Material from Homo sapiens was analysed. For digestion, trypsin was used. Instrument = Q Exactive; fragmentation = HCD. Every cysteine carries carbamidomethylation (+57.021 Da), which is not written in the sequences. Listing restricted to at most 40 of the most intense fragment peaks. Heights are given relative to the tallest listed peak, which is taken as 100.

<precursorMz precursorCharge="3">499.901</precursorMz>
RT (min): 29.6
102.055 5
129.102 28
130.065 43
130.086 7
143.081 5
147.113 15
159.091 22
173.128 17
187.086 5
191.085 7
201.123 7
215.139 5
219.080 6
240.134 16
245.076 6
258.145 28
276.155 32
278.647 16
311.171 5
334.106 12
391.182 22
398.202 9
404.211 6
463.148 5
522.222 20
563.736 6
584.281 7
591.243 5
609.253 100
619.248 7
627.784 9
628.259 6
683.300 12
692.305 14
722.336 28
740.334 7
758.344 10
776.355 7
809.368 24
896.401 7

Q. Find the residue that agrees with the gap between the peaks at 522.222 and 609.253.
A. The two peaks differ by 87.031; this matches serine (S), residue mass 87.032.

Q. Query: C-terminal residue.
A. Lysine, i.e. K.

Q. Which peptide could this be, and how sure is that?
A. EKASWSSLSMDEK, probability 99%

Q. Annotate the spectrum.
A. {"102.06": "a1", "129.10": "y1-H2O", "130.09": "y1-NH3", "147.11": "y1", "159.09": "immonium W", "173.13": "int. SL-CO", "187.09": "y3-H2O^2+", "191.09": "int. SM-CO", "201.12": "int. SL", "219.08": "int. SM", "240.13": "b2-H2O", "245.08": "int. DE", "258.15": "b2", "276.16": "y2", "311.17": "b3-H2O", "334.11": "int. SMD", "391.18": "y3", "398.20": "b4-H2O", "463.15": "int. SMDE", "522.22": "y4", "584.28": "b5-H2O", "591.24": "y5-H2O", "609.25": "y5", "722.34": "y6", "758.34": "b7-H2O", "776.36": "b7", "809.37": "y7", "896.40": "y8"}

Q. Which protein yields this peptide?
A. Cytochrome c oxidase subunit 4 isoform 1, mitochondrial (COX4I1, P13073), residues 66 to 78.

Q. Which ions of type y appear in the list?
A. y1, y2, y3, y4, y5, y6, y7 and y8.